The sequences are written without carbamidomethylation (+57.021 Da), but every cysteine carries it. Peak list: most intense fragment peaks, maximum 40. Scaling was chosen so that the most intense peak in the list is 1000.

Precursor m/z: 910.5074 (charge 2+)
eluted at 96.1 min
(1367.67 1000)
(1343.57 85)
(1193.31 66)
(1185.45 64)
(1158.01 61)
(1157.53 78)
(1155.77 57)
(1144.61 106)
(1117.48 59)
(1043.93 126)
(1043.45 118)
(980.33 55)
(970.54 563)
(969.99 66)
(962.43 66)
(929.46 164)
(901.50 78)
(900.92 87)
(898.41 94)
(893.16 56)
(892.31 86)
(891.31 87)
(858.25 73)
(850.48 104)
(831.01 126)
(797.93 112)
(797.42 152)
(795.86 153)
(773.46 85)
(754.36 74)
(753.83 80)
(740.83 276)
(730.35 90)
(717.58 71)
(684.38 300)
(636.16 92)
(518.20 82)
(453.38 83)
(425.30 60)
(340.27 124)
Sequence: LLILPDGQPGVEQLAEK (0.90)
Formula: C82H138N20O26 | Calculated mass: 1819.0091 Da | Precursor error: -4.9 ppm | Precursor neutral mass: 1819.000 Da | Order taken from the database: G7-Q8, P9-V11, E12-K17
Peaks accounted for: b3 340.27 | a4 425.30 | b4 453.38 | y12 2+ 636.16 | y13 2+ 684.38 | y6 717.58 | y14 2+ 740.83 | y15 2+ 797.42 | b8 850.48 | precursor-H2O 2+ 901.50 | b9-H2O 929.46 | y9 970.54 | y11 1155.77 | y13 1367.67

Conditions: Material from Prymnesium parvum was analysed. Experimental condition: strain: 12B1; material: lyophilized cell pellet; extract: tryptic peptides (urea/SDS lysate). The enzyme used for digestion was trypsin. Measured on Orbitrap Fusion (CID). The fragment scans are low resolution (about ±0.5 m/z).